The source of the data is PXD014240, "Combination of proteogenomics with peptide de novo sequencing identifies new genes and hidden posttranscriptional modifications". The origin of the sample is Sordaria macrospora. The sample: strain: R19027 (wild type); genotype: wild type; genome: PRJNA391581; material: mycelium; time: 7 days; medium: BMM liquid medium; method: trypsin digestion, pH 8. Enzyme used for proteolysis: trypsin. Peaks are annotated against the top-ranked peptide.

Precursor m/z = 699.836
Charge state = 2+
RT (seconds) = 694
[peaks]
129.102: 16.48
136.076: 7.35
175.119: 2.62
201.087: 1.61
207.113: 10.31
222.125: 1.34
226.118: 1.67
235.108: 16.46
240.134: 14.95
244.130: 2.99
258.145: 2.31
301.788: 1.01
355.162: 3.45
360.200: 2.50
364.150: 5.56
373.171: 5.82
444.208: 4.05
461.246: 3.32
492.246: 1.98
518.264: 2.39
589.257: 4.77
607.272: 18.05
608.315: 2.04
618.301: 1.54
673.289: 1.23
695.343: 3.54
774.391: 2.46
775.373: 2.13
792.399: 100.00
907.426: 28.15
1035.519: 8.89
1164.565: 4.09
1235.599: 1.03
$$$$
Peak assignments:
175.119,y1
360.200,y3
461.246,y4
608.315,y5
695.343,y6
792.399,y7
907.426,y8
1035.519,y9
518.264,y9^2
1164.565,y10
1235.599,y11
618.301,y11^2
235.108,b2
364.150,b3
492.246,b4
607.272,b5
774.391,y7-18
775.373,y7-17
589.257,b5-18
207.113,a2
201.087,int(AE)
240.134,int(EK-18)
244.130,int(KD)
258.145,int(EK)
355.162,int(EKD-18)
373.171,int(EKD)
444.208,int(AEKD)
136.076,imm. Y
Peptide: YAEKDPSFTGQR - 0.99
Mods: none | Molecular formula: C61H91N17O21 | Calculated monoisotopic mass: 1397.6575 Da | Bonds covered: 10 of 11 | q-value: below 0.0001 | Source protein: Vesicular-fusion protein SEC17 (SMACR_02395, A0A8S8ZJ07) | Residues: 225-236 | Organism: Sordaria macrospora | Order not fixed by the main ion series: G10-Q11